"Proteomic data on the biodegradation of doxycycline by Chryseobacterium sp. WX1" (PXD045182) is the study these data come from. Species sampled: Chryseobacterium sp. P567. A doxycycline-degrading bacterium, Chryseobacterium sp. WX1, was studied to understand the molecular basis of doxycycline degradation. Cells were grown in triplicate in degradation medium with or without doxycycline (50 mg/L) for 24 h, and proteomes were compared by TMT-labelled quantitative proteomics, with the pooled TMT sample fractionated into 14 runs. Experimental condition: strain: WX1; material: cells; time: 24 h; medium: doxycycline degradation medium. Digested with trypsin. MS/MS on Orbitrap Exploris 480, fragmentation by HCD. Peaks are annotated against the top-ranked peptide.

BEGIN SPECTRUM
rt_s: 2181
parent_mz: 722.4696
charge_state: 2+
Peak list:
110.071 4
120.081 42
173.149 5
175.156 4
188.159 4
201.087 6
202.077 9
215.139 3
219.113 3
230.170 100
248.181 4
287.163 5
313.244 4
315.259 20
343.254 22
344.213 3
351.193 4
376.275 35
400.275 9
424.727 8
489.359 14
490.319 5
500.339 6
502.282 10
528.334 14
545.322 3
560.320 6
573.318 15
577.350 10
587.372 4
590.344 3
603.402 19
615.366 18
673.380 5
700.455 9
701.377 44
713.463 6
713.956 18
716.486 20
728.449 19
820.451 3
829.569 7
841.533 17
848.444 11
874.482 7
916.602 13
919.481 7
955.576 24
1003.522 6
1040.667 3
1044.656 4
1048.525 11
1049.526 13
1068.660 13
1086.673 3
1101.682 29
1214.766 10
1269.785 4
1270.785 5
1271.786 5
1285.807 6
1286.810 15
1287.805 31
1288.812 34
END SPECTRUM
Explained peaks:
y1 376.275
y2 489.359
y3 603.402
y4 716.486
y5 829.569
y6 916.602
y7 1044.656
y8 1101.682
b1 343.254
b2 400.275
b3 528.334
b4 615.366
b5 728.449
b6 841.533
b7 955.576
b8 1068.660
a1 315.259
a3 500.339
a4 587.372
a5 700.455
a8 1040.667
p-18^2 713.463
p-17^2 713.956
tag ion 230.170
Possible sequences:
1. [+229.1629]-IGQSILNIK[+229.1629] [99%]
Elemental formula: C60[13C]8H120N14[15N]2O17
Calculated mass: 1442.9226 Da
Explained intensity: 54%
Backbone bonds with an ion: 8 of 8
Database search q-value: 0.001
Source protein: Cation-translocating P-type ATPase (EU348_21870, A0A411DTP3)
Position in protein: 199-207
Residues whose order the peaks leave open: none